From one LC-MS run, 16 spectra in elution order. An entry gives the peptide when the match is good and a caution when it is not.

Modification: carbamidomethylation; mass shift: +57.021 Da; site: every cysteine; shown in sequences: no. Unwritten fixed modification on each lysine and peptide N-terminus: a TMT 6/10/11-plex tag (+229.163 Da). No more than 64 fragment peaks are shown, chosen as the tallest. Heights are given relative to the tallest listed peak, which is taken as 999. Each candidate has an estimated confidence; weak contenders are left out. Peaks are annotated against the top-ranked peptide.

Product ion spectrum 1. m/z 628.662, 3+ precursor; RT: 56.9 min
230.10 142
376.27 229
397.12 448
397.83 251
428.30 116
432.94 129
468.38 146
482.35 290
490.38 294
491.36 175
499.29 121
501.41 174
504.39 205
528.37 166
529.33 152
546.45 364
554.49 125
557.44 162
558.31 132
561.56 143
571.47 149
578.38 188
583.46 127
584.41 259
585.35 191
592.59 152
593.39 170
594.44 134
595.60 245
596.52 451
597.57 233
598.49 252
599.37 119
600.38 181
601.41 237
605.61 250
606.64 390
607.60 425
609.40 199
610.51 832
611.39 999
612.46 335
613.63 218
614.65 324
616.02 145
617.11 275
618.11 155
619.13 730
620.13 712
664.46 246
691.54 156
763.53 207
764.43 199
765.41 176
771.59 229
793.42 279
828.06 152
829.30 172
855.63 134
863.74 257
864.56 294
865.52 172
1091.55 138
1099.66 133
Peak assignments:
* 376.27 = y1 +K
* 504.39 = y2 +Q
* 664.46 = y3 +C
* 864.56 = b5
* 432.94 = b5^2+
* 482.35 = b6^2+ +V
* 397.12 = b4^2+ or y4^2+
* 546.45 = y7^2+ or b7^2+
* 793.42 = y4 or b4
* 1091.55 = y7 or b7
* 865.52 = b5 iso1
Hits:
1. REYN(+0.98)AVQECQK (prob. 90%)
Monoisotopic mass: 1882.9613 Da; Matched intensity: 17%; Bonds covered: 5 of 10; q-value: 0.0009; Order not shown by the fragments: R1-A5, Q7-E8

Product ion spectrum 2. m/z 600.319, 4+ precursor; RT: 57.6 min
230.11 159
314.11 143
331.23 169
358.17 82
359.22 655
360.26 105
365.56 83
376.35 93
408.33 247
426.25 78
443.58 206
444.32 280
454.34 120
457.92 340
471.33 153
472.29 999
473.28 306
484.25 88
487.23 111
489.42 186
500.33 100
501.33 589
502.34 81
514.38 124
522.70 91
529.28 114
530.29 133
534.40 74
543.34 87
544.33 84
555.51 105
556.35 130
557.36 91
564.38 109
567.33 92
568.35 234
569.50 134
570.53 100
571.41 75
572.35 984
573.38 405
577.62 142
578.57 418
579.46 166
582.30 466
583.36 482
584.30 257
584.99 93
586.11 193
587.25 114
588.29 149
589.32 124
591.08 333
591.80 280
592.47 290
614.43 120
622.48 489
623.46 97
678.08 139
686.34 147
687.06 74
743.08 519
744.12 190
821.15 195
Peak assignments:
* 376.35 = y1 +K
* 592.47 = y3 +SE
* 622.48 = y9^2+
* 686.34 = y10^2+ +Q
* 743.08 = y11^2+ +I
* 821.15 = y13^2+ +GV
* 408.33 = b6^2+
* 514.38 = b8^2+ +VI
* 578.57 = b9^2+ +Q
* 457.92 = b7^2+ or y10^3+
Hits:
1. NHGGYGVIQPRPEGN(+0.98)SEK (prob. 80%)
2. NHGGYGVIQ(+0.98)PRPEGNSEK (prob. 10%)
3. none of these (prob. 10%)
Too few site-determining ions to place the modification firmly.

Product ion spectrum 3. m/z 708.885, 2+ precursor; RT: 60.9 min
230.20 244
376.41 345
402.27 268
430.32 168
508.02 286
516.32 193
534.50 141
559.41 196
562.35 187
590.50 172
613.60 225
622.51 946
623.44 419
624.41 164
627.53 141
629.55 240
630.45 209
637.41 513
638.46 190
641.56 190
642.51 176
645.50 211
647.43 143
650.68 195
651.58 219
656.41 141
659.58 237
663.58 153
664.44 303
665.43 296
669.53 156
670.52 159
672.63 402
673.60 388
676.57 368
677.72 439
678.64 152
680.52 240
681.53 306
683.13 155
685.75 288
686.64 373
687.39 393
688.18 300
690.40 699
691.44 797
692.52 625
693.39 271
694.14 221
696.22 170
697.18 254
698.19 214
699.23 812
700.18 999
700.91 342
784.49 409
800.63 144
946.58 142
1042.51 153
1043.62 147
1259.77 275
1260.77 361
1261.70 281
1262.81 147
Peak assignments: none
Hits: none found

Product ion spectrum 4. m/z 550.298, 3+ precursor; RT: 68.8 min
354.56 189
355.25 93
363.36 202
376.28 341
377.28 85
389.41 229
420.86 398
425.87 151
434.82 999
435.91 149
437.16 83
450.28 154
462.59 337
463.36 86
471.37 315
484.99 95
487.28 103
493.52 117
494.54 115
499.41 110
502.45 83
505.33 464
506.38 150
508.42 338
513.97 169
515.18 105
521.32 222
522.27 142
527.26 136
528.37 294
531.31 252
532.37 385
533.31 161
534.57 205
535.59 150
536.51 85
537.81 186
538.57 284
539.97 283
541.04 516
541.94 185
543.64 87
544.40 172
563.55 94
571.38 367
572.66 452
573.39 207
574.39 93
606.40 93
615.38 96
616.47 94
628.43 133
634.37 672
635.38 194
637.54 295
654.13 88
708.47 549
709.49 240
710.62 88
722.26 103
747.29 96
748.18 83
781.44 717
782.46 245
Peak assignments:
* 376.28 = y1 +K
* 505.33 = y2 +E
* 634.37 = y3 +E
* 781.44 = y4 +F
* 471.37 = y5^2+ +C
* 539.97 = y6^2+ +H
* 571.38 = b3 +LLN(+0.98)
* 708.47 = b4 +H
* 434.82 = b5^2+ +C
* 508.42 = b6^2+ +F
* 572.66 = b7^2+ +E
* 637.54 = b8^2+ +E
* 487.28 = y2-H2O
* 377.28 = y1 iso1
* 506.38 = y2 iso1
* 635.38 = y3 iso1
* 709.49 = b4 iso1
* 782.46 = y4 iso1
Hits:
1. LLN(+0.98)HCFEEK (prob. 98%)
Monoisotopic mass: 1647.8696 Da; Matched intensity: 47%; Bonds covered: 6 of 8; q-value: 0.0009; Protein: Lysine--tRNA ligase (lysS, Q31KH4); Residues: 363-371; Order not shown by the fragments: L1-N3

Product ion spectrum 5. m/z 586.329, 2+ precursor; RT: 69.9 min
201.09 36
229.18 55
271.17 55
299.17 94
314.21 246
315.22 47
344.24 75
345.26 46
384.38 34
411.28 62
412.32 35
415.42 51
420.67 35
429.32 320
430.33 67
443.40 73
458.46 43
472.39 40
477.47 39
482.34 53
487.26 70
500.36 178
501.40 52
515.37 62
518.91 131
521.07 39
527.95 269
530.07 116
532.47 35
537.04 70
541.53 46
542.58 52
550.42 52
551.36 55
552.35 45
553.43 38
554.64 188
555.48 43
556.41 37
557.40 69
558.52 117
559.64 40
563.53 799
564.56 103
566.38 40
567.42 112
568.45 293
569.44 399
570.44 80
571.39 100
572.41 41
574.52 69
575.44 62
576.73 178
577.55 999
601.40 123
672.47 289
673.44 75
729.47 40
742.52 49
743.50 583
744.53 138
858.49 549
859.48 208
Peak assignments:
* 314.21 = y3 +LT(-18.01)V
* 429.32 = y4 +D
* 571.39 = y6 +AA
* 729.47 = y8 +GT
* 344.24 = b1 +N
* 443.40 = b2 +V
* 601.40 = b4 +GT
* 743.50 = b6 +AA
* 858.49 = b7 +D
* 411.28 = y4-H2O
* 415.42 = a2
* 472.39 = a3
* 500.36 = y5 or b3
* 672.47 = y7 or b5
* 577.55 = p-H2O^2+
* 430.33 = y4 iso1
* 572.41 = y6 iso1
* 744.53 = b6 iso1
* 859.48 = b7 iso1
Hits:
1. NVGTAADLT(-18.01)V (prob. 70%)
2. NVGTAAD(-18.01)LTV (prob. 15%)
3. none of these (prob. 15%)
Too few site-determining ions to place the modification firmly.
Protein: Malonyl CoA-acyl carrier protein transacylase (Synpcc7942_1456, Q31N83); Residues: 284-293

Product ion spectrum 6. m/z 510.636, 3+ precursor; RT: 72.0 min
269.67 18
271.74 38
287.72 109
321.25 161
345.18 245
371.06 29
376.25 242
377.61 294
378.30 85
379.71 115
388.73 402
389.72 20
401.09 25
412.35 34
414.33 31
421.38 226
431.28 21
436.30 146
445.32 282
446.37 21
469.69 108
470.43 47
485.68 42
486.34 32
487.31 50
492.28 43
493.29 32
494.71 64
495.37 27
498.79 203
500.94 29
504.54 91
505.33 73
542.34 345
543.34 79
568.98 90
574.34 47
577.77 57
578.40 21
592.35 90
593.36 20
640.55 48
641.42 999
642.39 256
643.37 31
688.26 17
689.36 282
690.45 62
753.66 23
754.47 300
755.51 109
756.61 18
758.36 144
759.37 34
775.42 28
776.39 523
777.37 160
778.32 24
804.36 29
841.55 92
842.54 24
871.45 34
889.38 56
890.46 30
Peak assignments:
* 376.25 = y1 +K
* 592.35 = y3 +SE
* 689.36 = y4 +D(-18.01)
* 345.18 = y4^2+
* 776.39 = y5 +S
* 388.73 = y5^2+
* 889.38 = y6 +L
* 445.32 = y6^2+
* 414.33 = b2 +IA
* 542.34 = b3 +Q
* 641.42 = b4 +V
* 321.25 = b4^2+
* 754.47 = b5 +L
* 377.61 = b5^2+
* 841.55 = b6 +S
* 421.38 = b6^2+
* 469.69 = b7^2+ +D(-18.01)
* 577.77 = b9^2+ +SE
* 487.31 = y2-H2O
* 574.34 = y3-H2O
* 758.36 = y5-H2O
* 379.71 = y5-H2O^2+
* 871.45 = y6-H2O
* 436.30 = y6-H2O^2+
* 568.98 = b9-H2O^2+
* 543.34 = b3 iso1
* 593.36 = y3 iso1
* 642.39 = b4 iso1
* 690.45 = y4 iso1
* 755.51 = b5 iso1
* 777.37 = y5 iso1
* 842.54 = b6 iso1
* 890.46 = y6 iso1
Hits:
1. IAQVLSD(-18.01)SEK (prob. 75%)
2. IAQVLSDS(-18.01)EK (prob. 10%)
3. IAQVLSDSE(-18.01)K (prob. 5%)
Too few site-determining ions to place the modification firmly.
Protein: Allophycocyanin alpha-B chain (syc1273_d, P11390); Residues: 39-48

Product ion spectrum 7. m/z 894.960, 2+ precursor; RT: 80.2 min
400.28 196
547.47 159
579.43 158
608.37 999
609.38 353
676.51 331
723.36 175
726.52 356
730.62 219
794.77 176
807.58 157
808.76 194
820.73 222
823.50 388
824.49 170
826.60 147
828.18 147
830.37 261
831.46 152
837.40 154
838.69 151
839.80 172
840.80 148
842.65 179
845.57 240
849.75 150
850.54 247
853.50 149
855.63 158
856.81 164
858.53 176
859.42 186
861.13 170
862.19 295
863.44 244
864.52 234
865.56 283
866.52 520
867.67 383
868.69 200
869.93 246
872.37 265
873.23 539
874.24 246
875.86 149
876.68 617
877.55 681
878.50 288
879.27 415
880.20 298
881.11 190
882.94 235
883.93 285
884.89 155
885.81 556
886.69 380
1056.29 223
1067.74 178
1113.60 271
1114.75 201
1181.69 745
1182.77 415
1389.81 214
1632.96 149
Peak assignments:
* 608.37 = y5
* 723.36 = y6 +N(+0.98)
* 1113.60 = y10
* 1389.81 = y12 +FE
* 400.28 = b2 +AV
* 547.47 = b3 +F
* 676.51 = b4 +E
* 820.73 = b6 +GS
* 1181.69 = b9 +FVN(+0.98)
* 885.81 = p-H2O^2+
* 609.38 = y5 iso1
* 1114.75 = y10 iso1
* 1182.77 = b9 iso1
Hits:
1. AVFEGSFVN(+0.98)ASQFR (prob. 98%)
Monoisotopic mass: 1787.9045 Da; Matched intensity: 28%; Bonds covered: 6 of 13; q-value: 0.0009; Protein: 6,7-dimethyl-8-ribityllumazine synthase (ribH, Q31KZ5); Residues: 2-15; Order not shown by the fragments: A1-V2, G5-S6, F7-V8, A10-R14

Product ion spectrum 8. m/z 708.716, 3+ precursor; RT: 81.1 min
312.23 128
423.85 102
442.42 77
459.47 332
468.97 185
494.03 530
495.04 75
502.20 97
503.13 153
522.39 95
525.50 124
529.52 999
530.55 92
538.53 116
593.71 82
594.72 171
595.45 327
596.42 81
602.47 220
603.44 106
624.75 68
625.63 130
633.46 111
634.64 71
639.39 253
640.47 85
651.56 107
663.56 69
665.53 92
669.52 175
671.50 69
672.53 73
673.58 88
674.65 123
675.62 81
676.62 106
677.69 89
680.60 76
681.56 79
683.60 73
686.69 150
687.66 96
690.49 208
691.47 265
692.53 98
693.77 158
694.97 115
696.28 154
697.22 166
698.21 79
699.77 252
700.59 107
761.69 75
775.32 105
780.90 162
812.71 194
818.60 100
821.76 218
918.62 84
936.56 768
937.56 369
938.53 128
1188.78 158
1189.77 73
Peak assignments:
* 312.23 = y2 +HR
* 639.39 = y5 +PDN(+0.98)
* 936.56 = y8 +PSL
* 468.97 = y8^2+
* 525.50 = y9^2+ +L
* 602.47 = b4
* 459.47 = b7^2+ +PFA
* 538.53 = b9^2+ +SA
* 1188.78 = b10 +L
* 681.56 = b5-H2O
* 529.52 = b9-H2O^2+
* 671.50 = a5
* 818.60 = y15^2+ or a6
* 603.44 = b4 iso1
* 640.47 = y5 iso1
* 937.56 = y8 iso1
* 1189.77 = b10 iso1
Hits:
1. SATLPFASALPSLPDN(+0.98)HR (prob. 60%)
2. none of these (prob. 40%)

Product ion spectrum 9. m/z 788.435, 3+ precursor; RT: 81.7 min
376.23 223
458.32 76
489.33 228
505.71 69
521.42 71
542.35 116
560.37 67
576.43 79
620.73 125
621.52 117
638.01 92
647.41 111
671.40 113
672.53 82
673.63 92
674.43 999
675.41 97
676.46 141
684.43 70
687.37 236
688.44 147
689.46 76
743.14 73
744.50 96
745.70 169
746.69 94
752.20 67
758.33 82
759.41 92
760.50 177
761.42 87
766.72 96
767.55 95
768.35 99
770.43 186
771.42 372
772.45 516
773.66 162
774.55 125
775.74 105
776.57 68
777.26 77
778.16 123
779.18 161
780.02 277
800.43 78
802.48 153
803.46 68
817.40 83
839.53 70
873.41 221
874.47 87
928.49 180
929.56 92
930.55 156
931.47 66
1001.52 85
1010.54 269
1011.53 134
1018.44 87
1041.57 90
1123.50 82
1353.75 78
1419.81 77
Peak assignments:
* 687.37 = y6
* 802.48 = y7 +N(+0.98)
* 873.41 = y8 +A
* 1010.54 = y9 +H
* 505.71 = y9^2+
* 1123.50 = y10 +L
* 542.35 = b3 +QAI
* 671.40 = b4 +E
* 800.43 = b5 +E
* 928.49 = b6 +Q
* 1041.57 = b7 +I
* 620.73 = b9^2+ +QA
* 1353.75 = b10 +L
* 772.45 = b12-H2O^2+ or a5
* 803.46 = y7 iso1
* 874.47 = y8 iso1
* 929.56 = b6 iso1
* 1011.53 = y9 iso1
Hits:
1. QAIEEQIQALHAN(+0.98)GQTLLR (prob. 90%)
Monoisotopic mass: 2362.2808 Da; Matched intensity: 30%; Bonds covered: 10 of 18; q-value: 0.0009; Protein: Chaperone protein ClpB 2 (clpB2, O34209); Residues: 522-540; Order not shown by the fragments: Q1-I3, Q8-A9, G14-R19

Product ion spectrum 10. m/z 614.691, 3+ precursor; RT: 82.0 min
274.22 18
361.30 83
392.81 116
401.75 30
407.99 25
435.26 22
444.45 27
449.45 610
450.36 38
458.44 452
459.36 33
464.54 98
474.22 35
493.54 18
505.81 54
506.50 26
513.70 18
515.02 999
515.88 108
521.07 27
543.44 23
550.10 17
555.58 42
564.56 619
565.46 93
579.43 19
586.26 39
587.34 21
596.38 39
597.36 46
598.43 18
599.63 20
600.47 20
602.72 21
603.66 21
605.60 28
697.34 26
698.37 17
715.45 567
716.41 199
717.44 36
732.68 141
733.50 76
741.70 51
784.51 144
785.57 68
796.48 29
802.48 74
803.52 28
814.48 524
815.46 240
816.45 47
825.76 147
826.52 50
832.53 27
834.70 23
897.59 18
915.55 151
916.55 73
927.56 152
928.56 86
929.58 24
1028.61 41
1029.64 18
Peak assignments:
* 274.22 = y2 +VR
* 361.30 = y3 +S
* 814.48 = y8
* 407.99 = y8^2+
* 927.56 = y9 +L
* 464.54 = y9^2+
* 521.07 = y10^2+ +L
* 444.45 = b2 +LT
* 802.48 = b6
* 915.55 = b7 +L
* 458.44 = b7^2+
* 1028.61 = b8 +L
* 515.02 = b8^2+
* 543.44 = y5-H2O
* 796.48 = y8-H2O
* 784.51 = b6-H2O
* 732.68 = b13-H2O^2+
* 825.76 = b15-H2O^2+
* 564.56 = b9^2+ or y11^2+
* 715.45 = y7 or b5
* 785.57 = b6-H2O iso1
* 803.52 = b6 iso1
* 815.46 = y8 iso1
* 916.55 = b7 iso1
* 928.56 = y9 iso1
* 1029.64 = b8 iso1
Hits:
1. LTAAESLLVN(-17.03)GSISVR (prob. 75%)
2. none of these (prob. 25%)

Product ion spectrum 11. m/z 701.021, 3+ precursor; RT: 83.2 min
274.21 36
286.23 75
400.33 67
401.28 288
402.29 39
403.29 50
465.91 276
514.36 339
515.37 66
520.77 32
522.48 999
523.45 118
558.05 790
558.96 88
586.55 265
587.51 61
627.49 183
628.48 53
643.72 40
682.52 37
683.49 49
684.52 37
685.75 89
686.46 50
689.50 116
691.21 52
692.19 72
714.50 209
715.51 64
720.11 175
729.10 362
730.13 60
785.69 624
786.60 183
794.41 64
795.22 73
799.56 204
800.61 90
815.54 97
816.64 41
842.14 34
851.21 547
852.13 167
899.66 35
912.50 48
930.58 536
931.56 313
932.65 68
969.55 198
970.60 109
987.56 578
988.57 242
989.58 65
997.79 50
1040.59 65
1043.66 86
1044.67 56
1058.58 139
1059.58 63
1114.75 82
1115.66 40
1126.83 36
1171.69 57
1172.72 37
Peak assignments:
* 401.28 = y3 +D(-18.01)ER
* 514.36 = y4 +L
* 627.49 = y5 +I
* 714.50 = y6 +S
* 815.54 = y7 +T
* 465.91 = y8^2+ +D
* 987.56 = y9 +G
* 1058.58 = y10 +A
* 799.56 = b5
* 1043.66 = b7 +ML
* 522.48 = b7^2+
* 1114.75 = b8 +A
* 558.05 = b8^2+
* 794.41 = b13^2+
* 851.21 = b14^2+ +L
* 899.66 = b15^2+ +D(-18.01)
* 286.23 = y2-H2O
* 969.55 = y9-H2O
* 1040.59 = y10-H2O
* 729.10 = b12-H2O^2+
* 785.69 = b13-H2O^2+
* 842.14 = b14-H2O^2+
* 586.55 = y11^2+ or b9^2+
* 930.58 = y8 or b6
* 402.29 = y3 iso1
* 515.37 = y4 iso1
* 628.48 = y5 iso1
* 715.51 = y6 iso1
* 800.61 = b5 iso1
* 816.64 = y7 iso1
* 970.60 = y9-H2O iso1
* 988.57 = y9 iso1
* 1044.67 = b7 iso1
* 1059.58 = y10 iso1
* 1115.66 = b8 iso1
Hits:
1. YATYAMLAGDTSILD(-18.01)ER (prob. 45%)
2. YATYAMLAGDTSILDE(-18.01)R (prob. 40%)
3. none of these (prob. 15%)
Too few site-determining ions to place the modification firmly.
Protein: Allophycocyanin beta chain (apcB, P06113); Residues: 91-107

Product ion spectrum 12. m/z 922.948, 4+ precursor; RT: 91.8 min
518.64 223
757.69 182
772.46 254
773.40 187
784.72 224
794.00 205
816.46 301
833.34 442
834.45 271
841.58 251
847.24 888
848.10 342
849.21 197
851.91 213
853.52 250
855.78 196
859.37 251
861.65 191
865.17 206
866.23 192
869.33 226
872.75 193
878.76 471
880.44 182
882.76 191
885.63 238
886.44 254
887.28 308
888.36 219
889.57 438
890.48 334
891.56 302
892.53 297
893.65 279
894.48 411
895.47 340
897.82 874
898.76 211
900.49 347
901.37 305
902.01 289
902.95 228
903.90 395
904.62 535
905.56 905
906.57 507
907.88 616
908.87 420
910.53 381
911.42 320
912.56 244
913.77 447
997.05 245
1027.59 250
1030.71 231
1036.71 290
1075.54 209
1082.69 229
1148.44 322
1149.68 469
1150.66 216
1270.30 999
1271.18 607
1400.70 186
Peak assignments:
* 897.82 = y19^2+
* 1148.44 = y24^2+
* 1400.70 = y28^2+
* 889.57 = b7
* 1036.71 = b8 +F
* 1149.68 = b9 +L
* 997.05 = b17^2+
* 880.44 = y9-NH3
* 772.46 = b6-H2O
* 1150.66 = b9 iso1
Hits:
1. LAGFATVFLPFN(+0.98)QGSDPGAPDCGAGNPVSSASGHR (prob. 20%)
2. LAGFATVFLPFNQGSDPGAPDCGAGN(+0.98)PVSSASGHR (prob. 15%)
3. none of these (prob. 65%)
Too few site-determining ions to place the modification firmly.

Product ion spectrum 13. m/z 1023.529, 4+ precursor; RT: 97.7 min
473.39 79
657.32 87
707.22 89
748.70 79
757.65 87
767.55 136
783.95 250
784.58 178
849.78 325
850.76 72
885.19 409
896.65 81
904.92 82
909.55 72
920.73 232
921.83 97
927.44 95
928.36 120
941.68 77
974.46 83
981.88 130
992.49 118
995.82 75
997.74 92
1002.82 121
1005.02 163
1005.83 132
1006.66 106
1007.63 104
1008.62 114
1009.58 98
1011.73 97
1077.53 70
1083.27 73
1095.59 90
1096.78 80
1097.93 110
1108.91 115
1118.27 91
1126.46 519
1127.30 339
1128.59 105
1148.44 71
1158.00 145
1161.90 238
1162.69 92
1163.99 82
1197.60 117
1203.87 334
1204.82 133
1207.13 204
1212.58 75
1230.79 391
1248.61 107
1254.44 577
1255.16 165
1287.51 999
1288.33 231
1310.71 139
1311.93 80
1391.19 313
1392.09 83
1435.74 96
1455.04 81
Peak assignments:
* 473.39 = y5
* 767.55 = y7 +FF
* 896.65 = y8 +E
* 1095.59 = y10 +AQ
* 1310.71 = y12 +SQ
* 1097.93 = y20^2+
* 1161.90 = y22^2+ +AG
* 928.36 = b7
* 1128.59 = b9 +TV
* 849.78 = b16^2+
* 885.19 = b17^2+ +A
* 1212.58 = b24^2+
* 1391.19 = b27^2+ +DQL
* 1203.87 = b24-H2O^2+
* 1126.46 = y21^2+ or b22^2+
* 1096.78 = y10 iso1
Hits:
1. AM(+15.99)PNTPATVGAGVTAIAAGQQVTADQLSQAQEFFAAVGR selected as M+1 (prob. 75%)
2. AM(+15.99)PNTPATVGAGVTAIAAGQQ(+0.98)VTADQLSQAQEFFAAVGR (prob. 5%)
3. AM(+15.99)PNTPATVGAGVTAIAAGQ(+0.98)QVTADQLSQAQEFFAAVGR (prob. 5%)
4. none of these (prob. 15%)

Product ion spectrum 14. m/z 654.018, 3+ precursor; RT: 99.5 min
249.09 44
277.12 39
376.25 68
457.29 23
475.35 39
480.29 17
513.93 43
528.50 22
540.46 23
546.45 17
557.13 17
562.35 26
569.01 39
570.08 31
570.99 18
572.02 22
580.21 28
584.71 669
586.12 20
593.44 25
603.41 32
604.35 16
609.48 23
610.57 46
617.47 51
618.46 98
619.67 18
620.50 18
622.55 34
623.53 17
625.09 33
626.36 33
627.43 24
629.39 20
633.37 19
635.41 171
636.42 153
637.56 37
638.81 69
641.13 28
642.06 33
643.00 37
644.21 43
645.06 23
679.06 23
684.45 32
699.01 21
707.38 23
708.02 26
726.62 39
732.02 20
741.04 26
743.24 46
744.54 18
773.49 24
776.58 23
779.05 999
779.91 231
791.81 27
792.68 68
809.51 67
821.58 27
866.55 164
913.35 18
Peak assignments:
* 593.44 = y5
* 821.58 = y7 +DL
* 866.55 = b13^2+
Hits:
1. N(+0.98)GYGQYLLDLLHNPL (prob. 75%)
2. none of these (prob. 25%)

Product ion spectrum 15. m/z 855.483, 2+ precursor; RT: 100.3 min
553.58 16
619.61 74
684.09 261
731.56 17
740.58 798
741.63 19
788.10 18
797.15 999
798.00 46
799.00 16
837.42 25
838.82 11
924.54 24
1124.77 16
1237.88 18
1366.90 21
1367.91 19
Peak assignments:
* 924.54 = b6
* 1124.77 = b8 +SL
* 1237.88 = b9 +L
* 1366.90 = b10 +E
* 684.09 = b10^2+
Hits:
1. LTGM(+15.99)EFSLLELLV (prob. 90%)
Monoisotopic mass: 1708.9524 Da; Matched intensity: 14%; Bonds covered: 4 of 12; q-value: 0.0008; Order not shown by the fragments: L1-F6, S7-L8, L11-V13

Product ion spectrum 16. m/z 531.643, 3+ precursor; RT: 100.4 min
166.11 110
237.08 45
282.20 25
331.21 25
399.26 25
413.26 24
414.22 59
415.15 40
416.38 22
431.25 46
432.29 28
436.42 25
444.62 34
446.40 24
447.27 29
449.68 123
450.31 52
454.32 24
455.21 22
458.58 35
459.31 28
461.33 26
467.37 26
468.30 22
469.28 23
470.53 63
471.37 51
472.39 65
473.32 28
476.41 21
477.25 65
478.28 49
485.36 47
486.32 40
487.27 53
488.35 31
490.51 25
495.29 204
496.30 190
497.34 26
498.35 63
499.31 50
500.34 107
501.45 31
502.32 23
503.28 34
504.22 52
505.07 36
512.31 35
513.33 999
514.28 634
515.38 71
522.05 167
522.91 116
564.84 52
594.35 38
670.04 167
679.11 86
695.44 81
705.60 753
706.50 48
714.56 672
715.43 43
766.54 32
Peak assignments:
* 166.11 = y1 +F
* 447.27 = y4 +PLA
* 594.35 = y5 +F
* 695.44 = y6 +T
* 766.54 = y7 +A
* 472.39 = b2 +EL
* 449.68 = b6^2+
* 500.34 = b7^2+ +T
* 679.11 = b10^2+ +FPL
* 670.04 = b10-H2O^2+
* 705.60 = b11-H2O^2+
* 714.56 = b4 or b11^2+
* 473.32 = b2 iso1
Hits:
1. ELLELATFPLAF (prob. 90%)
Monoisotopic mass: 1591.9064 Da; Matched intensity: 36%; Bonds covered: 7 of 11; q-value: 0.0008; Order not shown by the fragments: E1-L2, L3-L5, P9-L10

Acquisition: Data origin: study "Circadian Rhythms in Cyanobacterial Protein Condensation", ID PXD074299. This one is from Synechococcus elongatus PCC 7942 = FACHB-805. The study asks how the circadian clock controls glycogen metabolism in the cyanobacterium Synechococcus elongatus PCC 7942, focusing on rhythmic condensation of glycogen synthase GlgA. Cells collected at dawn and dusk were separated into insoluble pellet and soluble supernatant fractions, and their proteomes were compared by TMT-labelled quantitative proteomics. Sample conditions: strain: PCC 7942; time: dawn; extract: insoluble pellet fraction. The proteins had been digested by trypsin. Mass spectrometer: Orbitrap Fusion Lumos. Fragmentation method: CID. Fragments were measured at unit resolution, so match them within 0.5 m/z.